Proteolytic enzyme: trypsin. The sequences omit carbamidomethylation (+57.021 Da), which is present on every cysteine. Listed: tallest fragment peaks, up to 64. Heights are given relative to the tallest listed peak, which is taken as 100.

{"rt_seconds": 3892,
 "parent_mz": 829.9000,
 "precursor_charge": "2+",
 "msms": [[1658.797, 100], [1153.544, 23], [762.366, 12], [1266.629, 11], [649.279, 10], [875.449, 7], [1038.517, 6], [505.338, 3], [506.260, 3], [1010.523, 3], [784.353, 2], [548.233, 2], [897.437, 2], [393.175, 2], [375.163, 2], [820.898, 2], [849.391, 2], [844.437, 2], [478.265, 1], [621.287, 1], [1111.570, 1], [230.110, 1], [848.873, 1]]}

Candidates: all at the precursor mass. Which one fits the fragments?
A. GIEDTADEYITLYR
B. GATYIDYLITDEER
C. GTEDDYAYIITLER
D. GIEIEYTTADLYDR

Option B, GATYIDYLITDEER.

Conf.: confident, 99%
Interpreted peaks:
b3	230.110
b4-H2O	375.163
b4	393.175
a5	478.265
b5	506.260
y4	548.233
b6	621.287
y5	649.279
y6	762.366
b7	784.353
precursor-H2O++	820.898
y7	875.449
b8	897.437
b9	1010.523
y8	1038.517
b10	1111.570
y9	1153.544
y10	1266.629
precursor	1658.797